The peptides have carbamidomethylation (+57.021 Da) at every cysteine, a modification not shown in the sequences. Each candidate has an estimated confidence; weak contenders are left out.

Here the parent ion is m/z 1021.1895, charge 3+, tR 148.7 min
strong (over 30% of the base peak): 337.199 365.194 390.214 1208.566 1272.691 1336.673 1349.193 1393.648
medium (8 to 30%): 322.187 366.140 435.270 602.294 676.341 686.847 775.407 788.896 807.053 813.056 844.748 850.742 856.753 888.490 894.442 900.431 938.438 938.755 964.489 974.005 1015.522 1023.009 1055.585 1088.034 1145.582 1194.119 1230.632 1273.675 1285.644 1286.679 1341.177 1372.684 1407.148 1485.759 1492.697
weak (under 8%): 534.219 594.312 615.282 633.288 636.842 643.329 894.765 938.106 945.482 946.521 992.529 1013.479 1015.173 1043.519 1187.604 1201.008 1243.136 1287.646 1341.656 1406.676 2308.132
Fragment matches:
337.199,a4
365.194,b4
390.214,y3
594.312,b12^2
602.294,y5
643.329,y11^2
676.341,b7
686.847,y12^2
775.407,b8
788.896,b16^2
888.490,b9
945.482,y26^3
964.489,y18-H2O^2
1015.173,p-H2O^3
1015.522,p-NH3^3
1187.604,b12
1230.632,b24^2
1243.136,y23^2
1285.644,y11
1336.673,b26^2
1349.193,y25^2
1372.684,y12
1485.759,y13
Match: VAGHPDVVINNAAGNFISPSERLTPN[+0.9840]GWK
Confidence: 0.90
Modifications: deamidation on N26; Precursor error: +1.6 ppm; Share of listed intensity explained: 51%; Bond coverage: 12 of 28; Source protein: 2,4-dienoyl-CoA reductase [(3E)-enoyl-CoA-producing], mitochondrial (Decr1, Q9CQ62); Organism: Mus musculus; Stretches of unproven order: V1-G3, P5-D6, N10-A12, A13-F16, P19-T24, P25-N26, G27-K29

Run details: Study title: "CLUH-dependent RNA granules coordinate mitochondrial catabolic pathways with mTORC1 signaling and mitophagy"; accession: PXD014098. The biological source of the sample is Mus musculus. Recorded for this sample: material: primary hepatocytes; genotype: liver-specific Cluh knockout. Protease used: trypsin. The instrument was Q Exactive, and the fragmentation method was HCD.